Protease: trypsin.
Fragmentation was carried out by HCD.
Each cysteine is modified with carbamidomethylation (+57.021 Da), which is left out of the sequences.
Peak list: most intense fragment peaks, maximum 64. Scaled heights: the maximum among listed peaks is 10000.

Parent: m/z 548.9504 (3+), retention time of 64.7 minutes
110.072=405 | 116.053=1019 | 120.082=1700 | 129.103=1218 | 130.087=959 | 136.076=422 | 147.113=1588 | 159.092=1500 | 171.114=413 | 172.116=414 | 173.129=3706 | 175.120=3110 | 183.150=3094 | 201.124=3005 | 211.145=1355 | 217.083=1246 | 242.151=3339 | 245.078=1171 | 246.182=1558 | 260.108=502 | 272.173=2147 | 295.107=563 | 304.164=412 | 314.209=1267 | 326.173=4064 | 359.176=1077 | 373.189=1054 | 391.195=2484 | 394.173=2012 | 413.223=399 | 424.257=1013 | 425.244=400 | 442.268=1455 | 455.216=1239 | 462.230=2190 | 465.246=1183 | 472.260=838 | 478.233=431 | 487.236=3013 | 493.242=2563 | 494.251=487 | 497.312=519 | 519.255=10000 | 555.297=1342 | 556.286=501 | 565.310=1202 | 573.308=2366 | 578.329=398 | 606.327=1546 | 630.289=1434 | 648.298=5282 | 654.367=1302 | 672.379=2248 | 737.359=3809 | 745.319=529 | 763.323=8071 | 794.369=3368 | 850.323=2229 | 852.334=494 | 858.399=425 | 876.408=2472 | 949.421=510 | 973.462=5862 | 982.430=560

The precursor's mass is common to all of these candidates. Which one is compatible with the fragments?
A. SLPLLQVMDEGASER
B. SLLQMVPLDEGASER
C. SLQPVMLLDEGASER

It is B, SLLQMVPLDEGASER. Per candidate, the matched b and y ions number 8 for A, 15 for B and 9 for C.

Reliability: 99%
Assignments:
* 173.129 = a2
* 175.120 = y1
* 183.150 = int. PL-28
* 201.124 = b2
* 211.145 = int. PL
* 217.083 = int. SE
* 242.151 = int. LQ
* 245.078 = int. DE
* 260.108 = int. QM
* 304.164 = y2
* 314.209 = b3
* 326.173 = int. PLD
* 359.176 = int. QMV
* 373.189 = y3-18
* 391.195 = y3
* 424.257 = b4-18
* 425.244 = b4-17
* 442.268 = b4
* 455.216 = int. PLDE
* 462.230 = y4
* 472.260 = int. LQMV
* 478.233 = y9-18^2
* 487.236 = y9^2
* 519.255 = y5
* 555.297 = b5-18
* 556.286 = b5-17
* 573.308 = b5
* 630.289 = y6-18
* 648.298 = y6
* 654.367 = b6-18
* 672.379 = b6
* 745.319 = y7-18
* 763.323 = y7
* 858.399 = y8-18
* 876.408 = y8
* 973.462 = y9